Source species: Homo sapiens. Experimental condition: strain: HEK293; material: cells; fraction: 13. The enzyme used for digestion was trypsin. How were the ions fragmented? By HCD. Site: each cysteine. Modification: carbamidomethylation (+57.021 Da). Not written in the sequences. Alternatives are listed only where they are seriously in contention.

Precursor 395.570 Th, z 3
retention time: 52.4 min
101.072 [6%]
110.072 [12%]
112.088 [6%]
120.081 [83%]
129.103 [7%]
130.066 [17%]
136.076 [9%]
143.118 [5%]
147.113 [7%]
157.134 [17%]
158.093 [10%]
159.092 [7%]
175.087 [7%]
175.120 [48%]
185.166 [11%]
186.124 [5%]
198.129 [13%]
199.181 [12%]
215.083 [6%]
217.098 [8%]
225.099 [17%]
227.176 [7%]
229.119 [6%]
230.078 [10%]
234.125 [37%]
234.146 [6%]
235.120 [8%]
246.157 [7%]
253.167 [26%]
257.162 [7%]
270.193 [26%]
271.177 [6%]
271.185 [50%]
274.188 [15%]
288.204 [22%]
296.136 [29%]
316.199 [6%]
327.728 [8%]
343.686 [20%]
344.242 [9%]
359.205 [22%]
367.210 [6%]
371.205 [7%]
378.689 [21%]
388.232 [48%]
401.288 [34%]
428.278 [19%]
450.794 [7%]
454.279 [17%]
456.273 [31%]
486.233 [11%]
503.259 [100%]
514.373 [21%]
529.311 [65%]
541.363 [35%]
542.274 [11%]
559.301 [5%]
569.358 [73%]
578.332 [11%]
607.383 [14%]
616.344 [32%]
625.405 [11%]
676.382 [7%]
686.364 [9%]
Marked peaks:
112.09  imm. R-NH3
158.09  y(1)-NH3
159.09  imm. W
175.12  y(1)
253.17  b(2)-NH3
257.16  y(2)-NH3
270.19  b(2)
274.19  y(2)
371.21  y(3)-NH3
388.23  y(3)
428.28  a(3)
456.27  b(3)
486.23  y(4)-NH3
503.26  y(4)
541.36  a(4)
569.36  b(4)
616.34  y(5)
Possible sequences:
* LRWLLDNVR [confident, 99%]
Modifications: none
Monoisotopic mass: 1183.6826 Da
Matched intensity: 40%
Cleavages seen: 7 of 8